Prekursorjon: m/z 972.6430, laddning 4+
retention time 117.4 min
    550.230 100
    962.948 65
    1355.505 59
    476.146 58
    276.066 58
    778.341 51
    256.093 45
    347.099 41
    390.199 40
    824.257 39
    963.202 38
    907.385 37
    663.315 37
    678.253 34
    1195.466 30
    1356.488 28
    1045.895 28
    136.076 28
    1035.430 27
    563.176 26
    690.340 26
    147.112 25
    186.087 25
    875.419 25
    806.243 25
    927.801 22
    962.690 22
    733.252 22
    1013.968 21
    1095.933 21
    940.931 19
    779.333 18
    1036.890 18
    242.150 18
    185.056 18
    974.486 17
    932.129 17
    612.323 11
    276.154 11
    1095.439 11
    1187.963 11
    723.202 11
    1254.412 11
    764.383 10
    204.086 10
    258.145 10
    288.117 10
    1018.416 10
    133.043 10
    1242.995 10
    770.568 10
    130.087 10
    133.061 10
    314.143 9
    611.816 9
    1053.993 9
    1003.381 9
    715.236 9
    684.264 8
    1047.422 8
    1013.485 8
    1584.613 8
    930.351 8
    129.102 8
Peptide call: DC[+57.0215]AESC[+57.0215]TPSYTLQGQVSSGTSSTQC[+57.0215]C[+57.0215]QEDLC[+57.0215]NEK (prob. 99%)
PTMs: carbamidomethylation on C2, carbamidomethylation on C6, carbamidomethylation on C25, carbamidomethylation on C26 and carbamidomethylation on C31; Elemental formula: C150H239N45O66S5; Calculated monoisotopic mass: 3886.5332 Da; Precursor error: +2.5 ppm; Share of listed intensity explained: 66%; Bond coverage: 21 of 33; Taxon: Homo sapiens; Observed mass: 3886.543 Da; Stretches of unproven order: D1-C2, P8-Q13, G14-Q15, S17-G19, T20-S22, T23-Q24
Fragment matches:
y1 147.112
y2 276.154
y3 390.199
y4 550.230
y5 663.315
y6 778.341
y7 907.385
y8 1035.430
y9 1195.466
y10 1355.505
y10++ 678.253
y12 1584.613
y15++ 930.351
y18++ 1045.895
y19++ 1095.439
y21++ 1187.963
b2 276.066
b3 347.099
b4 476.146
b5 563.176
b6 723.202
b7 824.257
y1-H2O 129.102
y1-NH3 130.087
y2-H2O 258.145
y8-NH3 1018.416
y18-H2O++ 1036.890
y22-H2O++ 1242.995
b7-H2O 806.243
internal QG 186.087
internal LQ 242.150
internal AES 288.117
internal QGQ 314.143
internal PSYTLQ 690.340
C(cam) immonium 133.043
Y immonium 136.076
y19++ isotope 1095.933

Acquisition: Source species: Homo sapiens. Proteomes of microdissected cells from formalin-fixed paraffin-embedded human colorectal normal mucosa, adenoma and cancer were compared. The design supports comparison of disease groups across patients, with several runs per patient sample. The sample: material: colorectal tissue, microdissected cells (FFPE); clinical group: cancer. Protease: trypsin. Fragmentation technique: HCD.